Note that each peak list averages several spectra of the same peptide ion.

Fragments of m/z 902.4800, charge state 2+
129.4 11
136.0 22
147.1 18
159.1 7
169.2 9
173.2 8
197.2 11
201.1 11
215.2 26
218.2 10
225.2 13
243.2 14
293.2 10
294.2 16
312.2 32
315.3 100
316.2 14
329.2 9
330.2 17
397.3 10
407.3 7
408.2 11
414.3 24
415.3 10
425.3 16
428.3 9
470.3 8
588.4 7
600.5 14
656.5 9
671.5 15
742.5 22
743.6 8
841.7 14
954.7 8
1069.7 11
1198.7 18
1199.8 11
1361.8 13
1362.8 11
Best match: ELSLYEDLVAAWVPAK [0.99]
Modifications: none
Theoretical neutral mass: 1802.9455 Da
Share of listed intensity explained: 73%
Residues the ladder does not order: E1-L2
Fragment matches:
129.4 11 ?
136.0 22 ?
147.1 18 y1
159.1 7 imm W
169.2 9 ?
173.2 8 ?
197.2 11 ?
201.1 11 y2-NH3
215.2 26 a2
218.2 10 y2
225.2 13 b2-H2O
243.2 14 b2
293.2 10 ?
294.2 16 ?
312.2 32 b3-H2O
315.3 100 y3
316.2 14 ?
329.2 9 ?
330.2 17 b3
397.3 10 y4-NH3
407.3 7 ?
408.2 11 ?
414.3 24 y4
415.3 10 ?
425.3 16 b4-H2O
428.3 9 ?
470.3 8 ?
588.4 7 b5-H2O
600.5 14 y5
656.5 9 ?
671.5 15 y6
742.5 22 y7
743.6 8 y7 13C
841.7 14 y8
954.7 8 y9
1069.7 11 y10
1198.7 18 y11
1199.8 11 y11 13C
1361.8 13 y12
1362.8 11 y12 13C

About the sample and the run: The analysed material came from Zea mays. Ion dissociation was performed by HCD. Low-resolution MS/MS; allow 0.5 m/z on fragment masses.